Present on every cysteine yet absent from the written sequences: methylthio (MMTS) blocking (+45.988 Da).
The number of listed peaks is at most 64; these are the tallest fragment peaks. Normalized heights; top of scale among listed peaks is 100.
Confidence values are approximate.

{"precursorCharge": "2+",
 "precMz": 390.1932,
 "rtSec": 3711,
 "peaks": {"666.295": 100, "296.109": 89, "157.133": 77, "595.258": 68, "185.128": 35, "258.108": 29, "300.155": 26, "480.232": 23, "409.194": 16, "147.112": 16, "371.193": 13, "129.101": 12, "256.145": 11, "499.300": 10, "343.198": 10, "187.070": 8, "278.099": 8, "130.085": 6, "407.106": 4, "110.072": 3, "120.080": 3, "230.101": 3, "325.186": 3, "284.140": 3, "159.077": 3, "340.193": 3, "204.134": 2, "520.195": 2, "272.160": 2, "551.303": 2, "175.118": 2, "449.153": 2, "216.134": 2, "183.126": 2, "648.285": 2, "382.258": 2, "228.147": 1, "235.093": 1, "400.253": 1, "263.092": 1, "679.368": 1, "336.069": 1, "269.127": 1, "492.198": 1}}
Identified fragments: 129.10 is y1-H2O; 130.09 is y1-NH3; 147.11 is y1; 157.13 is a2; 159.08 is internal AD-CO; 185.13 is b2; 187.07 is internal AD; 258.11 is internal ADA; 272.16 is a3; 278.10 is y2-H2O; 296.11 is y2; 300.16 is b3; 343.20 is a4; 371.19 is b4; 409.19 is y3; 449.15 is internal DAIC; 480.23 is y4; 595.26 is y5; 648.29 is y6-H2O; 666.30 is y6
Proposed peptides:
1. LADAICK, probability 99%
Modified residues: only the fixed ones
Elemental formula: C32H58N8O10S2
Precursor mass error: +0.1 ppm
Bond coverage: 6 of 6
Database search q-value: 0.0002
Neutral mass: 778.372 Da

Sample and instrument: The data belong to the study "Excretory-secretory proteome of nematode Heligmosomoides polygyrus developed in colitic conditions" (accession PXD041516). Origin (species): Heligmosomoides polygyrus bakeri. The study compares the excretory-secretory proteins of Heligmosomoides polygyrus bakeri fourth-stage larvae, males and females, that developed in mice with dextran sulphate sodium-induced colitis or in untreated control mice. Larvae were collected six days after infection, cultured by sex, and their secreted proteins identified by LC-MS/MS. L4 larvae collected 6 days post infection, cultured in vitro by sex; excretory-secretory proteins trypsin digested; LC-MS/MS on LTQ Orbitrap Elite (HCD); Mascot search against NCBInr Nematoda. Recorded for this sample: material: excretory-secretory products; time: L4 stage (6 days post infection). Enzyme used for proteolysis: trypsin. Note that the instrument was LTQ Orbitrap Elite.